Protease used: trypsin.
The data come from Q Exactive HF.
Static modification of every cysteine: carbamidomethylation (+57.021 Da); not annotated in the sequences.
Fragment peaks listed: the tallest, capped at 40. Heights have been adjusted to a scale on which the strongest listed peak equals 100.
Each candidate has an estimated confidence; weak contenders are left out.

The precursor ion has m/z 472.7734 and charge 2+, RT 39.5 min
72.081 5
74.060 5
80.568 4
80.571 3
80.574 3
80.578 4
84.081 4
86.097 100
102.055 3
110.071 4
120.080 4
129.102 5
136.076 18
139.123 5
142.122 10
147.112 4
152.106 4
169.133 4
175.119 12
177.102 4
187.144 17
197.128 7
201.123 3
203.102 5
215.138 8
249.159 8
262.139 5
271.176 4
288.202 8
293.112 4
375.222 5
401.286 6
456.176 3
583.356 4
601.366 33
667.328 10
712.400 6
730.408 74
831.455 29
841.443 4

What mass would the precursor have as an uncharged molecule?
Take the m/z, subtract 1.00728, multiply what remains by 2, and you get 943.532 Da.

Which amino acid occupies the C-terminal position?
R, that is, arginine.

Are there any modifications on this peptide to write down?
No.

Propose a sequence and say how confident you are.
LTEEAILR
Confidence: 0.99

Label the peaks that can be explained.
86.097 imm(L/I)
730.408 y6
601.366 y5
831.455 y7
187.144 a2
175.119 y1
288.202 y2
215.138 b2
197.128 b2-H2O
712.400 y6-H2O
401.286 y3
74.060 imm(T)
271.176 y2-NH3
583.356 y5-H2O
102.055 imm(E)